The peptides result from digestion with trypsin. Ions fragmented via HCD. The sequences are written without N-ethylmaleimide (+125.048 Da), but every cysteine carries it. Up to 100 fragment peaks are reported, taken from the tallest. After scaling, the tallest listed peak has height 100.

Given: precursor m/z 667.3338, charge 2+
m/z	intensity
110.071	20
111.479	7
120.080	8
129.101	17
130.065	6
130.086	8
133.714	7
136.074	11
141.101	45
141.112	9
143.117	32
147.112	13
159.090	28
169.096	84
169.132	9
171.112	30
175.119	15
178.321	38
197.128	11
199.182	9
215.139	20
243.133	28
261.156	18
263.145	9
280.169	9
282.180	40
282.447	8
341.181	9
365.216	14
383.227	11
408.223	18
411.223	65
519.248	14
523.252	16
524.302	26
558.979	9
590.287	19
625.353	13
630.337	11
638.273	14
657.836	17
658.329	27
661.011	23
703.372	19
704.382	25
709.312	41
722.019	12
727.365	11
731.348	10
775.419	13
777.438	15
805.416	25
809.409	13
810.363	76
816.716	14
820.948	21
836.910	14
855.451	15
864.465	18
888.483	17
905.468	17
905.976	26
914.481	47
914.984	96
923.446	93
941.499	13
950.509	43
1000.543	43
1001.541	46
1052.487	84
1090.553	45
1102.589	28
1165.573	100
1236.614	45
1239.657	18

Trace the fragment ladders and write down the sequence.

The 2+ precursor ion, m/z 667.3338, has neutral mass 1332.653 Da.

y ladder, read from the C-terminal end, beginning with water plus a proton (19.018):
y1 147.112: +128.094 = K
y2 261.156: +114.044 = N
y3 408.223: +147.067 = F
y4 523.252: +115.029 = D
y5 638.273: +115.021 = D
y6 709.312: +71.039 = A
y7 810.363: +101.051 = T
y8 923.446: +113.083 = L/I
y9 1052.487: +129.041 = E
y10 1165.573: +113.086 = L/I
y11 1236.614: +71.041 = A
Delta (MH+ - last y): 97.05 = P

From the N-terminus, the b series, with one proton (1.007) as its origin:
b2 169.096: +168.089 = a gap consistent with A + P
b3 282.180: +113.084 = L/I
b4 411.223: +129.043 = E
b5 524.302: +113.079 = L/I
b6 625.353: +101.051 = T

Calculated mass 1332.656 Da; matched peptide PALELTADDFNK. Telling L from I takes more than these masses.

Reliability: confident, 99%
Ions assigned: imm(F) at 120.080, y1-H2O at 129.101, y1-NH3 at 130.086, a2 at 141.101, y1 at 147.112, b2 at 169.096, int. LT-H2O at 197.128, int. LT at 215.139, int. LE at 243.133, y2 at 261.156, b3 at 282.180, a4 at 383.227, y3 at 408.223, b4 at 411.223, y4 at 523.252, b5 at 524.302, b6 at 625.353, y5 at 638.273, parent-H2O++ at 658.329, y6 at 709.312, y7 at 810.363, y8 at 923.446, y9 at 1052.487, y10 at 1165.573, y11 at 1236.614